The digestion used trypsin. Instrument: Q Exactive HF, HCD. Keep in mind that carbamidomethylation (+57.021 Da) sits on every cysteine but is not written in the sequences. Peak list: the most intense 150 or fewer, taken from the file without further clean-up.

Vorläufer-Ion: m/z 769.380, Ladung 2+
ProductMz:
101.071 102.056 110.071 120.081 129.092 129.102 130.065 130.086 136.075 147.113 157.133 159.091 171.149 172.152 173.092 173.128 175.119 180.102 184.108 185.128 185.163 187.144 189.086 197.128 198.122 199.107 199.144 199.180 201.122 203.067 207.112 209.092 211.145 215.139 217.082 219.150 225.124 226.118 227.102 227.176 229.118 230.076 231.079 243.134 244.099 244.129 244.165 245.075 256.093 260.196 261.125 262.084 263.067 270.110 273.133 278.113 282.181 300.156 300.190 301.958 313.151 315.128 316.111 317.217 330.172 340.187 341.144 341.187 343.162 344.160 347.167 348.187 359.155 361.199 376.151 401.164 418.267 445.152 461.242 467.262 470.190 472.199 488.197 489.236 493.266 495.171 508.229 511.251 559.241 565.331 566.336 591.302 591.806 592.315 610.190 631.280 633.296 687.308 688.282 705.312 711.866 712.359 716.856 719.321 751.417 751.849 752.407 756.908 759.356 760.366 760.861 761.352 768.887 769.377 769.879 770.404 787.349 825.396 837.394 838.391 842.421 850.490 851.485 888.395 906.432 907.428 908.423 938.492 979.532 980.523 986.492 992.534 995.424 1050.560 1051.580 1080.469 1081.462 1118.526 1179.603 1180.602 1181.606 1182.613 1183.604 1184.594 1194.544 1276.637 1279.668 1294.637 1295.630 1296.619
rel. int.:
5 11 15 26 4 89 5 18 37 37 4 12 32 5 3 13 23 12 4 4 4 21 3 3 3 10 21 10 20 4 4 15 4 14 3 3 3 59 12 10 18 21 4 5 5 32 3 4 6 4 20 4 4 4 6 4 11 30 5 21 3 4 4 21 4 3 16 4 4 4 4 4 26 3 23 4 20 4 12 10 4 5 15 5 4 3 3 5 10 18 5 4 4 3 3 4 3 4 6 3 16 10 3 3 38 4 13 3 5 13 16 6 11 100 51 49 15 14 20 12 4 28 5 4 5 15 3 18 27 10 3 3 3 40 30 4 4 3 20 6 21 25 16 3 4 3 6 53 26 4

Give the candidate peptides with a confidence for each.
* DKDEAEVWFTGLK [99%]

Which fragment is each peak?
102.056 imm E; 120.081 imm F; 129.102 y1-H2O; 130.086 y1-NH3; 147.113 y1; 159.091 imm W; 201.122 internal-EV-CO; 217.082 internal-DE-CO; 226.118 b2-H2O; 227.102 b2-NH3; 229.118 internal-EV; 244.129 b2; 245.075 internal-DE; 260.196 y2; 300.156 internal-AEV; 300.190 y3-NH3; 317.217 y3; 341.144 b3-H2O; 359.155 b3; 418.267 y4; 470.190 b4-H2O; 488.197 b4; 559.241 b5; 565.331 y5; 566.336 y5 13C; 631.280 b11-NH3^2; 688.282 b6; 711.866 y12^2; 751.417 y6; 759.356 a7; 760.366 prec-H2O^2; 760.861 prec-NH3^2; 769.377 prec^2; 769.879 prec^2 13C; 787.349 b7; 850.490 y7; 979.532 y8; 1050.560 y9; 1179.603 y10; 1180.602 y10 13C; 1276.637 y11-H2O; 1294.637 y11; 1295.630 y11 13C

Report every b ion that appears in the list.
b2, b3, b4, b5, b6 and b7.